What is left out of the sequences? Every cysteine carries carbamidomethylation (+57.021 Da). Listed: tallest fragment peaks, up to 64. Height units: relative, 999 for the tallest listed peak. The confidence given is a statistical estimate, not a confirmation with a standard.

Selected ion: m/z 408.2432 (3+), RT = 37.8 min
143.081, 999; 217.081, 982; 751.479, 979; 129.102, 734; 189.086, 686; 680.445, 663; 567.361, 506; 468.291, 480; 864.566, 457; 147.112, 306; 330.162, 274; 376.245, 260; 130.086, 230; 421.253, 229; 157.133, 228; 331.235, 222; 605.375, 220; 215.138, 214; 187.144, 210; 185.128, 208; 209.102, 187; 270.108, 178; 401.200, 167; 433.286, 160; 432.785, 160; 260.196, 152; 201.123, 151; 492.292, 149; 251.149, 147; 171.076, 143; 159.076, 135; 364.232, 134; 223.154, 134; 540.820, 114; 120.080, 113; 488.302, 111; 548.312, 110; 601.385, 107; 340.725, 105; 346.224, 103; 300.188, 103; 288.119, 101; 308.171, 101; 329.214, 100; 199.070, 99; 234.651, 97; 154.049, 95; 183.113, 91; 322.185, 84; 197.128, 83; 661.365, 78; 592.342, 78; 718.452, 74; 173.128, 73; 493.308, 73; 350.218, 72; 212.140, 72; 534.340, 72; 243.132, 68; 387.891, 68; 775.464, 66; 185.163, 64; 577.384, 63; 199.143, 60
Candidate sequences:
* AASELALVHALK [firm]
PTMs: none | Formula: C55H95N15O16 | Mass error: -0.3 ppm | Bonds covered: 9 of 11 | Source protein: TOG domain-containing protein (gcn-1, B3CJ34) | Protein positions: 2572-2583 | Order not fixed by the main ion series: S3-E4
Fragment assignments: y1-18 129.102, y1-17 130.086, b2 143.081, y1 147.112, int LA-28 157.133, int AS 159.076, int LA 185.128, int SE-28 189.086, int SE-18 199.070, int HA 209.102, int EL-28 215.138, int SE 217.081, y4^2 234.651, int EL 243.132, y2 260.196, int ASE-18 270.108, int ASE 288.119, int VHA 308.171, int HAL 322.185, int SEL 330.162, y3 331.235, y6^2 340.725, int LVH 350.218, y7^2 376.245, int ASEL 401.200, int ALVH 421.253, y8^2 432.785, y8^2 13C 433.286, y4 468.291, y9-18^2 488.302, y10^2 540.820, y5 567.361, y6 680.445, y7 751.479, y8 864.566

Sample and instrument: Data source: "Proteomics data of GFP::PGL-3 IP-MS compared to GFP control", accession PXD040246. Source species: Caenorhabditis elegans. The protease used was trypsin. MS instrument: Orbitrap Exploris 480 | fragmentation: HCD.